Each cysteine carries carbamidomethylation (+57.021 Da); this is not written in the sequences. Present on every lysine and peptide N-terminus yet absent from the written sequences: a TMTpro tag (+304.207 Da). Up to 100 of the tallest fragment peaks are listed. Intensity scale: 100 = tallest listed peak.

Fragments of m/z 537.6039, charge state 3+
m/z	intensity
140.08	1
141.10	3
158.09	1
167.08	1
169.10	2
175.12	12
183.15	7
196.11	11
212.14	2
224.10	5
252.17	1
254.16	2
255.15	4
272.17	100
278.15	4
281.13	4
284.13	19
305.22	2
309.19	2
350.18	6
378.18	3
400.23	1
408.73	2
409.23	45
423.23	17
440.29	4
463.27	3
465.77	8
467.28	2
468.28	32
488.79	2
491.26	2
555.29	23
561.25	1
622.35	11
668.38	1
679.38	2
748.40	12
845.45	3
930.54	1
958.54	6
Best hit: YPGGS(ph)PIPADPR
Reliability: secure, 99%
Modified residues: phosphorylation on S5 | Formula: C63[13C]7H109N16[15N]2O23P | Calculated monoisotopic mass: 1609.7826 Da | Mass error: +4.5 ppm | Backbone bonds with an ion: 7 of 11 | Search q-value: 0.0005 | Species: Homo sapiens | Precursor neutral mass: 1609.790 Da
Assignments: PA-CO internal = 141.10; y1-NH3 = 158.09; PA internal = 169.10; y1 = 175.12; y2-H2O = 254.16; y2-NH3 = 255.15; y2 = 272.17; y5++ = 278.15; PAD internal = 284.13; cleaved tag = 305.22; a1 = 440.29; b1 = 468.28; y5 = 555.29; b3 = 622.35; y6 = 668.38; b4 = 679.38; b5-H3PO4 = 748.40; b6-H3PO4 = 845.45; b7-H3PO4 = 958.54

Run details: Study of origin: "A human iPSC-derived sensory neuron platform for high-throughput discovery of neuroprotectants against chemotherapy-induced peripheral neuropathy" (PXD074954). Species: Homo sapiens. Sample conditions: run type: fraction series; extract: Fe-NTA phosphopeptide enrichment; fraction: 23. The proteins had been digested by trypsin. Fragment spectra were generated by HCD and measured on Orbitrap Ascend.